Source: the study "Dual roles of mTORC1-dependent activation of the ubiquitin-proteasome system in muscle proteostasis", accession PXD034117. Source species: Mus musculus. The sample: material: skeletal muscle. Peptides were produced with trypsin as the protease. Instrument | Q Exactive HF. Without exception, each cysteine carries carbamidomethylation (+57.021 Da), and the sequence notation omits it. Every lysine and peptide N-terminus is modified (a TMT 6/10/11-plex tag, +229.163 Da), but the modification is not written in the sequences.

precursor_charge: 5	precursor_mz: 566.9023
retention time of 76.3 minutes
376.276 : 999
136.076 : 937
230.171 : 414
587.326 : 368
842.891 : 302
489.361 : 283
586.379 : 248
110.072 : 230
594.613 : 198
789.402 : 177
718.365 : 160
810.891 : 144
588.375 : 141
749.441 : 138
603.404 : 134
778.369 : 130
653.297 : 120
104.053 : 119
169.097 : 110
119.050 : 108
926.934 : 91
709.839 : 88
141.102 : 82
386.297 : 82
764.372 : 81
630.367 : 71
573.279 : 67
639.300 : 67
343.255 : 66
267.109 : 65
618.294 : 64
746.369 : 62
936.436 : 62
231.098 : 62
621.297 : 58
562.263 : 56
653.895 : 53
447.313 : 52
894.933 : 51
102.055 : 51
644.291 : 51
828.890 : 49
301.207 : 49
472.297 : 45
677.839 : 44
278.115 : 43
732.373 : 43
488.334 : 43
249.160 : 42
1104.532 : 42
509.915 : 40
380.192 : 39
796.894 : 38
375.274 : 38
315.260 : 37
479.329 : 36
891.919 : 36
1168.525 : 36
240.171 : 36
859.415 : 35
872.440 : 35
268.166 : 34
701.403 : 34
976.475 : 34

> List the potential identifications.
IEDMAM[Oxidation]MTHLHEPAVLYNLK (0.95); IEDMAMM[Oxidation]THLHEPAVLYNLK (0.05)
Localization is not certain.

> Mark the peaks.
y1 at 376.276; y2 at 489.361; y3 at 603.404; b1 at 343.255; b2 at 472.297; b3 at 587.326; b4 at 718.365; b5 at 789.402; b6 at 936.436; b8 at 1168.525; b9²⁺ at 653.297; b10²⁺ at 709.839; b11²⁺ at 778.369; b12²⁺ at 842.891; b12³⁺ at 562.263; b13³⁺ at 594.613; b14²⁺ at 926.934; b14³⁺ at 618.294; b15²⁺ at 976.475; y3-NH3 at 586.379; y4-NH3 at 749.441; b6-CH4SO at 872.440; b8-CH4SO at 1104.532; b9-H2O²⁺ at 644.291; a1 at 315.260; PA-CO internal at 141.102; PA internal at 169.097; HE internal at 267.109; PAV internal at 268.166; YN internal at 278.115; LHE internal at 380.192; imm. E at 102.055; imm. M at 104.053; imm. H at 110.072; imm. Y at 136.076; intact tag at 230.171

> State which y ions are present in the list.
y1, y2 and y3.

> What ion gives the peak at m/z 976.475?
mz=976.475; ion=b15²⁺; description=the first 15 residues (IEDMAMMTHLHEPAV), charge 2+